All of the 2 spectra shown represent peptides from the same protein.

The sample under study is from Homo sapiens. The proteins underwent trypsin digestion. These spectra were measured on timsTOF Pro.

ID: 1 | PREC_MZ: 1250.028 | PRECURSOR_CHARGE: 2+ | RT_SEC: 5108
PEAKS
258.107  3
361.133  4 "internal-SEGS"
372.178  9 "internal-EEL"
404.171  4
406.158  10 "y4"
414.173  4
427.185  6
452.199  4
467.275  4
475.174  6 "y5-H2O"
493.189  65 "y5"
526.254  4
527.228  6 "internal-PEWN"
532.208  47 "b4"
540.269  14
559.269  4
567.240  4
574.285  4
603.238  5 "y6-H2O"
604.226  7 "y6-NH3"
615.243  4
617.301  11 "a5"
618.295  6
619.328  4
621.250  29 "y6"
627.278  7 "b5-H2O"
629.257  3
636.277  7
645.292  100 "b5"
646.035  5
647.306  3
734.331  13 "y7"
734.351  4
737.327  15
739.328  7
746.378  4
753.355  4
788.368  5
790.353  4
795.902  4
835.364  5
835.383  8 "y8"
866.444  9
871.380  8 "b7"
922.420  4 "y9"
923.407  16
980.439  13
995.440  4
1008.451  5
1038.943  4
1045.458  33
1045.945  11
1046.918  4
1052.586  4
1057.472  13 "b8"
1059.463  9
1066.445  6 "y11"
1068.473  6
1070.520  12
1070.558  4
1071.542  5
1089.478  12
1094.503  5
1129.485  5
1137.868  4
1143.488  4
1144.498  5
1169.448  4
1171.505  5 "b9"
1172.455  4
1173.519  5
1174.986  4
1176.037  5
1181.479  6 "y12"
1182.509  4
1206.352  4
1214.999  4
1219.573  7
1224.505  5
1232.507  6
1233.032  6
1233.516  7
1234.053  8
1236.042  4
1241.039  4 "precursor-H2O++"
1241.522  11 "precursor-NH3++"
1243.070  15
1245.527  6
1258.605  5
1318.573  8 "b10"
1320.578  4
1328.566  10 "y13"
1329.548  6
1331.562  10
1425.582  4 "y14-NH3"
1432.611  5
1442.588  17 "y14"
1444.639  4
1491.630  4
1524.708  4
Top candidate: C[Propionamide]VEELPEWNFDGSSTLQSEGSN - 99%

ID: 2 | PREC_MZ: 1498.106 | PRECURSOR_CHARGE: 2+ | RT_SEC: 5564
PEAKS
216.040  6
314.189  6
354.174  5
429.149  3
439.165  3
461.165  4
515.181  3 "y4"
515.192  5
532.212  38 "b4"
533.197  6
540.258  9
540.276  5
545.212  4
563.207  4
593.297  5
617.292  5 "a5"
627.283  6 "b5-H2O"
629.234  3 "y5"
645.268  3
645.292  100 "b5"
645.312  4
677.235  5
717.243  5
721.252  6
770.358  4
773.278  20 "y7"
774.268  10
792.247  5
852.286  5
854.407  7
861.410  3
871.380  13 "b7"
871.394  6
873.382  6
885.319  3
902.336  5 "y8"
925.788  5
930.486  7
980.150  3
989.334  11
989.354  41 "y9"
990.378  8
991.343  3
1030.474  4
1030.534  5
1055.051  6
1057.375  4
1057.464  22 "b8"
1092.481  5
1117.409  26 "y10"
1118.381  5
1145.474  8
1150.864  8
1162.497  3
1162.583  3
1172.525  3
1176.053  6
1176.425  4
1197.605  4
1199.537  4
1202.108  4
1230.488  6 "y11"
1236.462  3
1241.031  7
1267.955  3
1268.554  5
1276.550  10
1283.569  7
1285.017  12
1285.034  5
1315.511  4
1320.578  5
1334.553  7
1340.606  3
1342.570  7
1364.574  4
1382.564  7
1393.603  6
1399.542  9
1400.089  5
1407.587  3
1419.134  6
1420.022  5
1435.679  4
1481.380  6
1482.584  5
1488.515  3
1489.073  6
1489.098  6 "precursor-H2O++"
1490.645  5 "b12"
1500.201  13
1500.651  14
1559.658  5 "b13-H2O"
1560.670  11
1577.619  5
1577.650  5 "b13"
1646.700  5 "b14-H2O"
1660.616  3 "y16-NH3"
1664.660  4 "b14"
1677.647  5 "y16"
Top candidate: C[Propionamide]VEELPEWNFDGSSTLQSEGSNSDMY - 90%

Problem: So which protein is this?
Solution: Glutamine synthetase (GLUL, P15104).

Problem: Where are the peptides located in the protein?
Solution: CVEELPEWNFDGSSTLQSEGSN (53-74), CVEELPEWNFDGSSTLQSEGSNSDMY (53-78).

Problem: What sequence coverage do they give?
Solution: Together they cover 26 out of 373 residues (7%).